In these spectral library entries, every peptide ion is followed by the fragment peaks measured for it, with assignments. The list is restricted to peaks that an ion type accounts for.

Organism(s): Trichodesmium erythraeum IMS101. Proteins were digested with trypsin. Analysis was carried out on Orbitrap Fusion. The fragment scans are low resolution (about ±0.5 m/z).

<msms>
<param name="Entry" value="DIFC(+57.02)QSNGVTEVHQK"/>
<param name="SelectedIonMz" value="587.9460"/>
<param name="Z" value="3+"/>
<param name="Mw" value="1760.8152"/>
<mzs>201.10 228.98 258.09 412.11 511.24 604.84 623.26 640.16 694.24 741.28 742.31 1011.44 1098.52</mzs>
<intensities>999 197 99 308 154 118 127 101 96 463 225 93 150</intensities>
<label>"a2" "b2" "y2-NH3" "y3" "y4" "y11-H2O²⁺" "y5-NH3" "y5" "y12²⁺" "y6" "y6 isotope" "y9" "y10"</label>
</msms>
Match probability: 99%

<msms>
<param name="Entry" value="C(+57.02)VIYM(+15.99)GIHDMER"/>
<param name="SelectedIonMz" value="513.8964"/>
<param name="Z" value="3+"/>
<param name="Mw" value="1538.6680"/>
<mzs>136.06 157.08 175.07 187.08 232.06 260.07 344.02 435.18 550.14 553.07 584.15 687.25 857.31 858.32 1004.29</mzs>
<intensities>999 388 355 550 801 303 318 322 288 219 306 359 664 231 285</intensities>
<label>"immonium Y" "y1-H2O" "y1" "b3²⁺" "a2" "b2" "y5²⁺" "y3" "y4" "b9²⁺" "y9²⁺" "y5" "y7" "y7 isotope" "y8"</label>
</msms>
Match probability: 99%

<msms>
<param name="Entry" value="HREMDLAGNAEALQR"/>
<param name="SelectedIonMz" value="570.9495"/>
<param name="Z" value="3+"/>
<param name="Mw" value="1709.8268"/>
<mzs>175.11 212.19 335.04 391.64 427.13 487.25 488.25 507.03 616.23 669.27 670.21 687.27 858.45 929.34</mzs>
<intensities>314 273 999 355 305 802 285 270 378 814 442 376 688 679</intensities>
<label>"y1" "b3²⁺" "b5²⁺" "b6²⁺" "b7²⁺" "y4" "y4 isotope" "b14-H2O³⁺" "y5" "b5" "b5 isotope" "y6" "y8" "y9"</label>
</msms>
Match probability: 99%

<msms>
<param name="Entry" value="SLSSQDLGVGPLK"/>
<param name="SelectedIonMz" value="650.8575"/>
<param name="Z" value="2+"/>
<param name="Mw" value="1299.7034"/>
<mzs>173.10 183.04 201.07 270.15 357.15 414.17 415.16 513.29 570.29 683.35 798.34 869.43 1013.48 1100.49 1101.49</mzs>
<intensities>999 228 752 155 306 646 180 174 456 275 365 172 221 592 359</intensities>
<label>"a2" "b2-H2O" "b2" "b3-H2O" "y3" "y4" "y4 isotope" "y5" "y6" "y7" "y8" "b9-H2O" "y10" "y11" "y11 isotope"</label>
</msms>
Match probability: 99%